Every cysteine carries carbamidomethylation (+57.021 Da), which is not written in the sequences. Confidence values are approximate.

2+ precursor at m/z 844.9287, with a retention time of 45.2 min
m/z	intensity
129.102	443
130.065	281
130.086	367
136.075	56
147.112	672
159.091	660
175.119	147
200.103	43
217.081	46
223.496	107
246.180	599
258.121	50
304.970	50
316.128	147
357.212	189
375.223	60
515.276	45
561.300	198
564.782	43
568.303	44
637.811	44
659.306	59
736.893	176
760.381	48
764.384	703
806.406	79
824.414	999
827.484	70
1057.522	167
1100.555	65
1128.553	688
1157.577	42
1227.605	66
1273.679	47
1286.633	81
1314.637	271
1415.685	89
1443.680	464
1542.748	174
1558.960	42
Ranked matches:
* TDAQSRPTSLAWEVK: 99%
PTMs: none; Formula: C73H117N21O25; Calculated monoisotopic mass: 1687.8529 Da; Explained intensity: 66%; Bond coverage: 8 of 14; From protein: S phase cyclin A-associated protein in the ER (Scaper, F8VQ70); Residues: 159-173; Neutral mass: 1687.843 Da
Peak identities:
129.102 y1-H2O
130.086 y1-NH3
147.112 y1
159.091 imm W
200.103 internal-AQ
217.081 b2
246.180 y2
258.121 internal-AW
316.128 internal-WE
357.212 y3-H2O
375.223 y3
561.300 y4
564.782 b11^2
659.306 b6
736.893 y13^2
1057.522 b10
1128.553 b11
1273.679 y11
1314.637 b12
1415.685 a13
1443.680 b13
1542.748 b14

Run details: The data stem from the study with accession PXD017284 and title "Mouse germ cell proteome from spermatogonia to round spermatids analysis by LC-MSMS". Sample origin: Mus musculus. Sample conditions: material: male germ cells; fraction: fraction 2. The protease used was trypsin. Measured on Q Exactive HF (HCD).